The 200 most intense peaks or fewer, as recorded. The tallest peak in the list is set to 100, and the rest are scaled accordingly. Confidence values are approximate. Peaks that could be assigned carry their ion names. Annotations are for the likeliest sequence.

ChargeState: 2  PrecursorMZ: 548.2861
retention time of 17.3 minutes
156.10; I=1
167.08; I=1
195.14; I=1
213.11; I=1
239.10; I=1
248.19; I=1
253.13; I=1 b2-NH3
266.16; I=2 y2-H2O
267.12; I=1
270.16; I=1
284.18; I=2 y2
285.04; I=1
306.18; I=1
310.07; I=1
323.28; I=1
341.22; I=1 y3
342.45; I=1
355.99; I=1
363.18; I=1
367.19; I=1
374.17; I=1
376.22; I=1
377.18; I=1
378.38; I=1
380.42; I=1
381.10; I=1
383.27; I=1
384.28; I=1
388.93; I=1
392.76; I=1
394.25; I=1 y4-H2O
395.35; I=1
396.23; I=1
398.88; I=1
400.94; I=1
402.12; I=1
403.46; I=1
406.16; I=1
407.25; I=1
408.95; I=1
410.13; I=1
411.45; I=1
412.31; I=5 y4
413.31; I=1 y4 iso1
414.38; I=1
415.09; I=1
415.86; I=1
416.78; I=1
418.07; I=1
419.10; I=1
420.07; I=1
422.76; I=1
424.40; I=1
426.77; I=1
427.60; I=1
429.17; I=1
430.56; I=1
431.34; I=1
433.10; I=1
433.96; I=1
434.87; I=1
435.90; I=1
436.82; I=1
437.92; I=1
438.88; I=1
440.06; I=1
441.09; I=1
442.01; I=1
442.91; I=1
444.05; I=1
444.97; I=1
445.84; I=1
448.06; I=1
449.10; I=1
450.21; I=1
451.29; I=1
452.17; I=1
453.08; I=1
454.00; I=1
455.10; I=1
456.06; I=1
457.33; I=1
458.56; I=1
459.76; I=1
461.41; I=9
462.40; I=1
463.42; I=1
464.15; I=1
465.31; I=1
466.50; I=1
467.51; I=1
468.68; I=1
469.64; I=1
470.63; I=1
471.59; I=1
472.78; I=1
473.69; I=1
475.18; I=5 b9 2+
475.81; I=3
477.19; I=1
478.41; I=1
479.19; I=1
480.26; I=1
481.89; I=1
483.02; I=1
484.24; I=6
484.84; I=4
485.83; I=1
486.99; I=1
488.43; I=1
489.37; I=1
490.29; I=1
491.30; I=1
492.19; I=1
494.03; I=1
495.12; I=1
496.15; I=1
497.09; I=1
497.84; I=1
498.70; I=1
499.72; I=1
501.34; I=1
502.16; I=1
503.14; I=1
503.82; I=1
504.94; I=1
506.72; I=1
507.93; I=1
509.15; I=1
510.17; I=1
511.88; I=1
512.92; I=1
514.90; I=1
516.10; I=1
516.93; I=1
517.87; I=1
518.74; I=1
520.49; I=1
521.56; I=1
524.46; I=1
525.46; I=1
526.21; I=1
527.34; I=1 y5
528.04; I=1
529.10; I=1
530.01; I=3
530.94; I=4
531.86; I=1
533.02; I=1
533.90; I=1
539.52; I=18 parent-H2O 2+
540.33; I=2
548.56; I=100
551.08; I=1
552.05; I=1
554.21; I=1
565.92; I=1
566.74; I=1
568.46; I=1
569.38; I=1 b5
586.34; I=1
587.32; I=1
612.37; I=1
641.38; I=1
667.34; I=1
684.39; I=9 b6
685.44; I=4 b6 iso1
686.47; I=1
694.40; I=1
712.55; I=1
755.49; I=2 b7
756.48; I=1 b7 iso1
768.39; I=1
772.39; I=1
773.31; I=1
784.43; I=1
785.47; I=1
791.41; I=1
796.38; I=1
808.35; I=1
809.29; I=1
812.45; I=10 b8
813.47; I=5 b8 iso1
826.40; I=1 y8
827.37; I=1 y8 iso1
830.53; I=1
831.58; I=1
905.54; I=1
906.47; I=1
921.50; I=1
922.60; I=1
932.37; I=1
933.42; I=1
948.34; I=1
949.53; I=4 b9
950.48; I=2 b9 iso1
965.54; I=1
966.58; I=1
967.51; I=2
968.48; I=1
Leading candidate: IRNANDAGHK
Match confidence: almost certain
Theoretical neutral mass: 1094.5581 Da | Explained intensity: 27% | Stretches of unproven order: I1-R2, N3-N5

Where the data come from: Conditions of this sample: organism: enrichment culture (Acetobacterium wieringae and Comamonas sp.); material: cells; medium: H2/bicarbonate minimal medium; treatment: no isoprene; time: 10 days. Enzymatic digestion was performed using trypsin. How were the spectra acquired? On Orbitrap Fusion Lumos, using HCD. The fragment scans are low resolution (about ±0.5 m/z).